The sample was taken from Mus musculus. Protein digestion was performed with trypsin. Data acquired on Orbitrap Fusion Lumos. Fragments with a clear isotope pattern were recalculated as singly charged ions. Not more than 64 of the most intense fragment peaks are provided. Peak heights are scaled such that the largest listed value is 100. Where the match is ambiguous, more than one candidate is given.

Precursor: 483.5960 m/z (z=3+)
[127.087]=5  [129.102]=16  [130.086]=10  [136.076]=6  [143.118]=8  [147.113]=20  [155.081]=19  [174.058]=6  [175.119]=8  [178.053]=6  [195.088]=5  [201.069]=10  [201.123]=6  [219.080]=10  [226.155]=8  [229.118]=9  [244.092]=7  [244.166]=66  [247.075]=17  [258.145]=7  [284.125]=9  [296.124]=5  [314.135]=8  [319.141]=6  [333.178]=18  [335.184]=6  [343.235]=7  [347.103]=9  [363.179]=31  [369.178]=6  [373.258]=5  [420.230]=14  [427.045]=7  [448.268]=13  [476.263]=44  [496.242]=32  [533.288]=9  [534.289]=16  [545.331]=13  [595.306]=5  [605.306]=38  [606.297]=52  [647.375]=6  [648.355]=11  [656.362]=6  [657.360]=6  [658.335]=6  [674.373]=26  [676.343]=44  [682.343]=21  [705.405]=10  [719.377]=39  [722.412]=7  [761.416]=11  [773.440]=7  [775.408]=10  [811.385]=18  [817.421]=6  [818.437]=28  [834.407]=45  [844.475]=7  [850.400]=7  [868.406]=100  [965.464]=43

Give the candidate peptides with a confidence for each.
1. HGPALEAVETTVPK (99%)

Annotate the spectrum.
y1-H2O = 129.10, y1-NH3 = 130.09, y1 = 147.11, b2 = 195.09, y2-H2O = 226.16, y2 = 244.17, a4 = 335.18, y3 = 343.24, b4 = 363.18, a5 = 448.27, b5 = 476.26, y5 = 545.33, b6 = 605.31, y13^2 = 656.36, b7-H2O = 658.34, y6 = 674.37, b7 = 676.34, y7 = 773.44, b8 = 775.41, y8 = 844.48

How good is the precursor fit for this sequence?
Calculated m/z 483.5963 implies an error of -0.6 ppm.

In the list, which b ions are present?
b2, b4, b5, b6, b7 and b8.

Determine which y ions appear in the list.
y1, y2, y3, y5, y6, y7, y8 and y13.

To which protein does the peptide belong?
Tyrosine-protein kinase BAZ1B (Baz1b, Q9Z277), residues 972 to 985.